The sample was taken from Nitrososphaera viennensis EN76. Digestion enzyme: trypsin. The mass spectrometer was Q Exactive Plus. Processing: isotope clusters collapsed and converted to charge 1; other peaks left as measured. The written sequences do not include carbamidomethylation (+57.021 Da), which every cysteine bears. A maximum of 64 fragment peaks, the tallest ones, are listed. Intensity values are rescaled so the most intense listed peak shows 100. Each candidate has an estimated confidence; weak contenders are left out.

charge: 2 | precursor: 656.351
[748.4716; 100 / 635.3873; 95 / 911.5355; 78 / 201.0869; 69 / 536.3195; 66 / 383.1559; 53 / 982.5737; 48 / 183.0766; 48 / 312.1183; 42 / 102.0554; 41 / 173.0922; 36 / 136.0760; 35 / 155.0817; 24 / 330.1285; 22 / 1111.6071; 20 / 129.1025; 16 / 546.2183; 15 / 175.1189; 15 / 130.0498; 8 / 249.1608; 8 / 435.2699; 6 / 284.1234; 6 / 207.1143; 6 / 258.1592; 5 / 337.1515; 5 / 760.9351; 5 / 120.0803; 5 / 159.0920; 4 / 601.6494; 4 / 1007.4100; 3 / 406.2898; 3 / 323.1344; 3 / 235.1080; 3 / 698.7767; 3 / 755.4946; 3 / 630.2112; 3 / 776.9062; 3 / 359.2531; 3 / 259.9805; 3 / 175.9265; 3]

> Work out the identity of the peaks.
175.12 (y_1 +R), 435.27 (y_3 +FL), 536.32 (y_4 +T), 635.39 (y_5 +V), 748.47 (y_6 +L), 911.54 (y_7 +Y), 982.57 (y_8 +A), 1111.61 (y_9 +E), 201.09 (b_2 +EA), 330.13 (b_3 +E), 183.08 (b_2-H2O), 312.12 (b_3-H2O), 383.16 (b_4-H2O), 546.22 (b_5-H2O), 102.06 (a_1), 173.09 (a_2), 207.11 (int(AY-CO)), 235.11 (int(AY)), 120.08 (imm. F), 136.08 (imm. Y)

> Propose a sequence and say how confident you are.
EAEAYLVTFLR
Conf.: 0.99

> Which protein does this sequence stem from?
Cupin type-2 domain-containing protein (NVIE_011740, A0A060HQI6), residues 39 to 49.

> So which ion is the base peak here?
m/z: 748.4716 | Ion: y_6 | Description: the last 6 residues (LVTFLR), charge 1+